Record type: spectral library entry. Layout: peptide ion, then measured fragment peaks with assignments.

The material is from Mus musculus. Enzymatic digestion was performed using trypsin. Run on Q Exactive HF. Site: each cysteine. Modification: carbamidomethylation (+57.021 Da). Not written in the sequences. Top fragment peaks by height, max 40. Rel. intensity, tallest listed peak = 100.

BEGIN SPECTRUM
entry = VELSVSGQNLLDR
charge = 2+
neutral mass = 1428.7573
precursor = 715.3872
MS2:
902.469:100% "y8"
229.119:56% "b2"
1088.570:49% "y10"
201.124:35% "a2"
1001.539:33% "y9"
175.119:31% "y1"
815.437:31% "y7"
858.455:31%
1201.653:23% "y11"
1275.786:16%
282.145:12%
411.224:10% "b4-H2O"
127.087:10%
429.214:9%
502.211:7%
630.360:6% "y5"
262.086:6%
761.405:6%
403.230:6% "y3"
239.154:5%
342.203:5% "b3"
418.248:5%
290.146:5% "y2"
885.445:5% "y8-NH3"
254.149:5%
159.113:4% "int(SV-CO)"
312.155:4%
271.177:4%
242.114:4%
119.082:4%
474.218:4%
268.165:4%
183.113:4%
282.181:4%
187.107:4% "int(SV)"
730.361:4%
516.312:4% "y4"
215.796:4%
1071.560:4%
712.353:4%
END SPECTRUM
Chance of being right: 99%

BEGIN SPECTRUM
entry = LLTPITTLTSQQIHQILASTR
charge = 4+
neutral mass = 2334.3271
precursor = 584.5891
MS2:
925.520:100% "y8"
771.414:59%
788.459:44% "y7"
199.181:41% "a2"
256.202:34%
547.318:33% "y5"
660.410:30% "y6"
884.497:25%
434.236:22% "y4"
183.149:21% "int(PI-CO)"
284.196:19%
1038.612:19% "y9"
294.181:18% "int(LTP-H2O)"
532.327:17%
227.176:16% "b2"
215.140:14% "int(LT)"
363.198:13% "y3"
1482.797:13% "y13"
1166.653:12% "y10"
175.120:12% "y1"
211.145:12% "int(PI)"
639.352:12% "y11-NH3++"
187.145:11% "int(LT-CO)"
215.814:11%
312.193:11% "int(LTP)"
522.310:9%
1382.754:9%
171.113:8%
377.219:7%
395.230:6%
742.404:6%
1167.639:5%
691.379:5% "y12++"
1039.598:5%
818.411:5%
638.854:4% "y11-H2O++"
216.099:4% "int(SQ)"
936.477:4%
197.129:4% "int(LT-H2O)"
257.123:4% "int(QQ)"
END SPECTRUM
Chance of being right: 99%

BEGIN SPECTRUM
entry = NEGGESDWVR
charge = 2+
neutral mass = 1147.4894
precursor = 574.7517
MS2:
905.412:100% "y8"
460.266:61% "y3"
662.325:53% "y5"
216.098:50% "a2"
175.119:35% "y1"
102.055:33% "imm E"
226.082:30% "b2-H2O"
199.071:29%
244.093:28% "b2"
88.040:25% "imm D"
848.392:23% "y7"
1044.441:22%
87.056:18% "a1"
181.061:17%
185.056:14%
274.188:14% "y2"
171.077:13%
157.061:10%
84.045:10% "imm E-H2O"
317.174:7%
791.369:7% "y6"
86.097:7%
907.403:7%
187.072:7% "int(EG)"
227.064:6% "b2-NH3"
1045.431:6%
198.087:6%
284.089:5% "b3-NH3"
267.061:5%
254.078:5%
301.114:5% "b3"
217.326:5%
129.066:4%
257.160:4% "y2-NH3"
383.121:4%
209.056:4%
242.078:4%
158.092:3% "y1-NH3"
197.056:3%
169.061:3% "int(EG-H2O)"
END SPECTRUM
Chance of being right: 99%

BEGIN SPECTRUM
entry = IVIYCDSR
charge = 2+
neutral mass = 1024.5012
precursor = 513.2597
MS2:
86.097:100% "imm L/I"
185.165:58% "a2"
813.356:44% "y6"
262.151:37% "y2"
136.076:34% "imm Y"
700.271:28% "y5"
213.160:24% "b2"
167.094:20%
72.081:18% "imm V"
469.280:17%
175.119:17% "y1"
298.975:14%
237.134:12%
252.971:12%
537.211:12% "y4"
129.102:11%
215.139:11%
147.113:11%
84.081:10%
166.061:9%
130.086:9%
249.160:8%
912.430:6% "y7"
220.109:6%
98.061:6%
217.813:6%
75.027:5%
684.333:5%
765.380:4%
266.161:4%
270.980:4%
110.072:4%
158.092:3% "y1-NH3"
505.261:3%
261.124:3%
668.322:3%
243.134:3%
294.154:3%
789.461:3%
473.215:3%
END SPECTRUM
Chance of being right: 99%

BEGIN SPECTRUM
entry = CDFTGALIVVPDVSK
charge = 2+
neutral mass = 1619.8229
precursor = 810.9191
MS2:
545.293:100% "y5"
276.065:34% "b2"
644.361:25% "y6"
423.130:19% "b3"
743.429:18% "y7"
213.087:17% "int(PD)"
856.514:14% "y8"
333.213:14% "y3"
312.150:14%
1097.661:11% "y11"
120.081:11% "imm F"
969.596:10% "y9"
234.145:10% "y2"
185.056:9%
912.487:9%
230.059:7%
274.121:7%
527.282:7% "y5-H2O"
399.185:7% "int(PDVS)"
136.075:6%
133.043:6% "a1"
454.301:6%
129.102:6% "y1-H2O"
652.241:5% "b6"
448.242:5% "y4"
634.228:5% "b6-H2O"
230.113:4% "int(TGA)"
355.233:4% "int(GALI)"
747.312:4% "b7-H2O"
437.183:4%
326.244:4% "int(LIV)"
147.112:4% "y1"
343.200:4% "int(TGAL)"
411.222:4% "int(VVPD)"
242.150:4% "int(GAL)"
765.321:4% "b7"
1198.699:4% "y12"
395.137:4% "a3"
506.171:3% "b4-H2O"
175.119:3%
END SPECTRUM
Chance of being right: 99%